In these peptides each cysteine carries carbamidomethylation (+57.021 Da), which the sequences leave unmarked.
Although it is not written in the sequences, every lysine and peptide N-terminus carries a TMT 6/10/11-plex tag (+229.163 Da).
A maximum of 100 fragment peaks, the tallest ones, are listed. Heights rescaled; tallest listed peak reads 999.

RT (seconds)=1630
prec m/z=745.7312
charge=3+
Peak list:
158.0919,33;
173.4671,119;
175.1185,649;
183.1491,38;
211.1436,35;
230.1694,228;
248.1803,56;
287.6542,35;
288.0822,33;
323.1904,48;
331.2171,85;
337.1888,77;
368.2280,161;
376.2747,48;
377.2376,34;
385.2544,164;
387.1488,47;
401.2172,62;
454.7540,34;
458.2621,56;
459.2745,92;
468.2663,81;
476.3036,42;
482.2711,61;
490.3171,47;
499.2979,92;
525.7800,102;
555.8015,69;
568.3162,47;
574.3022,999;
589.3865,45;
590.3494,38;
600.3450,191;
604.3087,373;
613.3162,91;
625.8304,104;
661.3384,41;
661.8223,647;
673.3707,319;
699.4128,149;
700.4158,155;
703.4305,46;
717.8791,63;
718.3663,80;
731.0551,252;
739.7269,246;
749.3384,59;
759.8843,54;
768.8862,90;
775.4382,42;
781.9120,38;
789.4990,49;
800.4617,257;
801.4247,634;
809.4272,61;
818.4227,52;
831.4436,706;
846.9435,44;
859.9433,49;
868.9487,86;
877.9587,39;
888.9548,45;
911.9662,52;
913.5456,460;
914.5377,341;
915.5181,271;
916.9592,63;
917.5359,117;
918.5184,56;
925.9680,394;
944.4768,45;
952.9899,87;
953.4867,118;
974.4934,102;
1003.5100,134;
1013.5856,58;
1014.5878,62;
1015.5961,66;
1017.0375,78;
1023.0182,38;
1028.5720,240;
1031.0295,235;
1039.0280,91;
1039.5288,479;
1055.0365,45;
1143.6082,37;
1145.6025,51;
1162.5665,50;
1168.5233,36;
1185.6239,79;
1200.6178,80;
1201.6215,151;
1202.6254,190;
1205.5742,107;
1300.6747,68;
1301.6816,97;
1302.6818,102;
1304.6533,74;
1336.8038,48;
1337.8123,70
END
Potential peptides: no confident match

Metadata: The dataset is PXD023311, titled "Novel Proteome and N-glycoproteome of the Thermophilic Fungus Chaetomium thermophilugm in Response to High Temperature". Sampled organism(s): Thermochaetoides thermophila. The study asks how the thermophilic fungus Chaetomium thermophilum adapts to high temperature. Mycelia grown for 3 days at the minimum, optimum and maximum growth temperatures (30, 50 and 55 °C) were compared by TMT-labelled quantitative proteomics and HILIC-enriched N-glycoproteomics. Sample conditions: strain: CGMCC 3.17990; material: mycelium; medium: CCM medium; time: 3 days growth; temperature: 30, 50 and 55 °C mixed in one TMT set; fraction: 14. Peptides were produced with trypsin as the protease. The spectra come from Q Exactive Plus, and fragmentation was by HCD.